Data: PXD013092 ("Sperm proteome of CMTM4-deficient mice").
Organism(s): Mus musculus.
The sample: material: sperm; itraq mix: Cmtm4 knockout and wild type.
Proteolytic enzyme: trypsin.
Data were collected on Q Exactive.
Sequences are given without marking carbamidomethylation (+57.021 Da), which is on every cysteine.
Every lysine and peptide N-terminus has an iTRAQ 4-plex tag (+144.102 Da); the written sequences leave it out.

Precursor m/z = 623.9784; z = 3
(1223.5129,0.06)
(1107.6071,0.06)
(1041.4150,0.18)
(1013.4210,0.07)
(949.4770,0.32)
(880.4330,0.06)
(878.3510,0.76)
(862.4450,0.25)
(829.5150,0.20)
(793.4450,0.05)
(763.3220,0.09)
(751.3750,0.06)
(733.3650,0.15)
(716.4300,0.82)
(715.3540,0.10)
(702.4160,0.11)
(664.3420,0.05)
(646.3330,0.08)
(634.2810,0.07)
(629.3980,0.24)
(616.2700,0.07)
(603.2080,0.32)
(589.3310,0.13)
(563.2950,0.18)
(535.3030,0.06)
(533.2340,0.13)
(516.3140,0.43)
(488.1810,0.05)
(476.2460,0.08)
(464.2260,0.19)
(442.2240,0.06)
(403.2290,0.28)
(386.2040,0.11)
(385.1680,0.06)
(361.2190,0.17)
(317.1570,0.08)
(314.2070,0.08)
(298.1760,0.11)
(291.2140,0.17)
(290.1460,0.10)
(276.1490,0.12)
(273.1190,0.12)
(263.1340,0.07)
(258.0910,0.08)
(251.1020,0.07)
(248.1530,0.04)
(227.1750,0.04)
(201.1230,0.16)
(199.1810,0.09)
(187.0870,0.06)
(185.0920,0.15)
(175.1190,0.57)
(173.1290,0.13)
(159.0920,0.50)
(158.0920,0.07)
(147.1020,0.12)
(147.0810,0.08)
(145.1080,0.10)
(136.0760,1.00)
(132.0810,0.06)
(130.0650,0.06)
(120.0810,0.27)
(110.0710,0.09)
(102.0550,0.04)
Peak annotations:
* 175.1190 = y1 +R
* 290.1460 = y2 +N[Deamidated]
* 403.2290 = y3 +L
* 516.3140 = y4 +I
* 629.3980 = y5 +L
* 716.4300 = y6 +S
* 829.5150 = y7 +L
* 1107.6071 = y9 +DY
* 276.1490 = b1 +M
* 533.2340 = b3 +PC
* 634.2810 = b4 +T
* 763.3220 = b5 +E
* 878.3510 = b6 +D
* 1041.4150 = b7 +Y
* 158.0920 = y1-NH3
* 273.1190 = y2-NH3
* 386.2040 = y3-NH3
* 616.2700 = b4-H2O
* 1223.5129 = b9-H2O
* 248.1530 = a1
* 1013.4210 = a7
* 173.1290 = LS-CO internal
* 199.1810 = LI-CO internal
* 201.1230 = LS internal
* 227.1750 = LI internal
* 258.0910 = PC internal
* 314.2070 = LSL internal
* 488.1810 = PCTE internal
* 603.2080 = PCTED internal
* 102.0550 = imm. E
* 136.0760 = imm. Y
* 145.1080 = tag ion
What it could be:
- MPCTEDYLSLILN[Deamidated]R | very high, 99%
PTMs: deamidation on N13
Elemental formula: C78[13C]3H132N19[15N]O26S2
Monoisotopic mass: 1868.9134 Da
Share of listed intensity explained: 62%
Bonds covered: 12 of 13
Species: Bos taurus
Order not shown by the fragments: P2-C3